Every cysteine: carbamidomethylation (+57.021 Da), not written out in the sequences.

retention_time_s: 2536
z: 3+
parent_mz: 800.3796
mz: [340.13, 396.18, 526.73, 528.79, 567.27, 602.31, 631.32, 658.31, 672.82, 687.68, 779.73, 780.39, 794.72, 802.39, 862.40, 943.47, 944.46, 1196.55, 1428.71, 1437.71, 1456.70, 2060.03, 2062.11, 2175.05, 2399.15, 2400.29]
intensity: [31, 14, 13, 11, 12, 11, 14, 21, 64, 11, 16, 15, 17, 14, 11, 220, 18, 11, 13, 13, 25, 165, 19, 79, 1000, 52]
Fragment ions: 943.47 (y7), 528.79 (y8^2 +I), 602.31 (y9^2 +F), 2060.03 (y19), 2175.05 (y20 +D), 340.13 (b3 +SHD), 526.73 (b11^2), 1196.55 (b13 +SG), 1456.70 (b15 +FI), 396.18 (b8-H2O^2), 862.40 (b9-H2O), 794.72 (precursor-NH3^3), 2399.15 (precursor)
Sequence: SHDPPSTSAATSGFIPWYHANR
Match probability: 60%
Precursor neutral mass: 2398.117 Da

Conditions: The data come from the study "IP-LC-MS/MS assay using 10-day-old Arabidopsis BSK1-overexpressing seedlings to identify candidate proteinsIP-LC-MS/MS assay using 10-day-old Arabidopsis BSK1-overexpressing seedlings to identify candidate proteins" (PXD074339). In terms of species, the sample is from Arabidopsis thaliana. Protease used: trypsin. Acquisition details: instrument timsTOF Pro, fragmentation CID.